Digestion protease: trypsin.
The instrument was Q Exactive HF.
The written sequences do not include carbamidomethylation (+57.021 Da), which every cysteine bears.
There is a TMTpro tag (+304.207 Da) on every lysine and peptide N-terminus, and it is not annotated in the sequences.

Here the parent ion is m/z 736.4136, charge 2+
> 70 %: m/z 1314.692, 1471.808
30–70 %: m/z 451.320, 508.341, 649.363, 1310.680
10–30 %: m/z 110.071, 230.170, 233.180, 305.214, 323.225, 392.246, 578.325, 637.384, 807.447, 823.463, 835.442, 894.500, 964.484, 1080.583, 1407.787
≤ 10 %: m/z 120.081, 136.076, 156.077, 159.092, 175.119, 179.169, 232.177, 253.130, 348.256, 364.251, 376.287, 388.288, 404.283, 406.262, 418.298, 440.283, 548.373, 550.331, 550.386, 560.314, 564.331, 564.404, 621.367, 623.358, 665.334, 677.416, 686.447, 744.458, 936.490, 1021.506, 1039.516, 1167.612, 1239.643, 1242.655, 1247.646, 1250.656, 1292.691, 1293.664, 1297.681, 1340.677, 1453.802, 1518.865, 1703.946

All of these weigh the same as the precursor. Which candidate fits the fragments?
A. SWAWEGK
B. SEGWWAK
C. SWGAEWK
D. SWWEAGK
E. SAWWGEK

Result: A, SWAWEGK.

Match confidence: 0.99
Fragment assignments: 649.363 -> b3 | 508.341 -> y2 | 451.320 -> y1 | 823.463 -> y4 | 964.484 -> b5 | 392.246 -> b1 | 305.214 -> cleaved tag | 637.384 -> y3 | 835.442 -> b4 | 894.500 -> y5 | 578.325 -> b2 | 1080.583 -> y6 | 807.447 -> a4 | 550.331 -> a2 | 1021.506 -> b6 | 621.367 -> a3 | 159.092 -> immonium W | 364.251 -> a1 | 560.314 -> b2-H2O | 936.490 -> a5